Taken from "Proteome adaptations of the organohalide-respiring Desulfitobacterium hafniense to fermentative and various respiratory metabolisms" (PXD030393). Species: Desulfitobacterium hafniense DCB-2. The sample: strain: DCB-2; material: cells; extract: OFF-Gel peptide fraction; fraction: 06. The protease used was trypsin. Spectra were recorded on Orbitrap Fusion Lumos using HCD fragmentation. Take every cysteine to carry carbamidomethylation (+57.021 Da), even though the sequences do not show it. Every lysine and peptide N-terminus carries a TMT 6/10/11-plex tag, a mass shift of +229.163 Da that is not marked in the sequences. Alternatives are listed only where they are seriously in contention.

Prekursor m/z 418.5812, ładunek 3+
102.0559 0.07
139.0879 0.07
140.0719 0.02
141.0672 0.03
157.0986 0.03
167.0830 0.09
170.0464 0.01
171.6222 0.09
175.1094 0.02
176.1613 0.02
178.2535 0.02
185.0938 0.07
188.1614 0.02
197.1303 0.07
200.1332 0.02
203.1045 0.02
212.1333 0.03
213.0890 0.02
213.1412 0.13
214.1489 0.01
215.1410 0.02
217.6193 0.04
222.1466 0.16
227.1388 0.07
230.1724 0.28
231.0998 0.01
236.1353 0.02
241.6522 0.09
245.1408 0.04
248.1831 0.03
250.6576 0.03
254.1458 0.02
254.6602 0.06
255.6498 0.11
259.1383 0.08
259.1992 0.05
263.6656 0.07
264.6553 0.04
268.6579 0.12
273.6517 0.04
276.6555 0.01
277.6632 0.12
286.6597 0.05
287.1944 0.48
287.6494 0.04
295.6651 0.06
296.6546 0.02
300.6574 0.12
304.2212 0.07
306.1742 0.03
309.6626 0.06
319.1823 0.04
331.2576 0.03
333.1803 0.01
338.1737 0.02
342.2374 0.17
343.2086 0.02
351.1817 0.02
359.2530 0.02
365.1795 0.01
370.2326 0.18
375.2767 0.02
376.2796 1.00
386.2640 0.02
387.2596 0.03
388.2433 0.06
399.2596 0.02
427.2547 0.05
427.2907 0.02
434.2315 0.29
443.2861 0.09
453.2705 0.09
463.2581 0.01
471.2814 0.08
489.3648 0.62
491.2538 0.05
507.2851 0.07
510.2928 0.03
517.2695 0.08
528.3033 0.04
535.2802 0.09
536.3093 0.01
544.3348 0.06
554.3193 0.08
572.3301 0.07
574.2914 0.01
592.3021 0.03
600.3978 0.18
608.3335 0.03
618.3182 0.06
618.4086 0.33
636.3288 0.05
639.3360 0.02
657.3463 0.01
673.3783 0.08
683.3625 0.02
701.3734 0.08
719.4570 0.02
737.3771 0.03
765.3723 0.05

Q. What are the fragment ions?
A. y1 +K (376.2796) | y2 +L (489.3648) | y3 +E (618.4086) | y4 +T (719.4570) | b1 +G (287.1944) | b2 +M[Oxidation] (434.2315) | b3 +T (535.2802) | b4 +T (636.3288) | b5 +E (765.3723) | y1-NH3 (359.2530) | y3-H2O (600.3978) | b2-CH4SO (370.2326) | b3-CH4SO (471.2814) | b3-H2O (517.2695) | b4-CH4SO (572.3301) | b4-H2O (618.3182) | b5-CH4SO (701.3734) | a1 (259.1992) | a3 (507.2851) | a4 (608.3335) | a5 (737.3771) | TT-CO internal (175.1094) | TT-H2O internal (185.0938) | TT internal (203.1045) | TE-H2O internal (213.0890) | TE internal (231.0998) | imm(E) (102.0559) | whole tag (230.1724)

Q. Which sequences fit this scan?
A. GM[Oxidation]TTELK
Certainty: 99%
Other possibilities: none

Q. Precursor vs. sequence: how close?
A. That is an error of +9.2 ppm, since the calculated m/z is 418.5774.

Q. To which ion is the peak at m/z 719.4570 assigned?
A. That's y4 at m/z 719.4570, in other words the last 4 residues (TELK), charge 1+.

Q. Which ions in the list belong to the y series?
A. y1, y2, y3 and y4.

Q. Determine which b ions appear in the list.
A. b1, b2, b3, b4 and b5.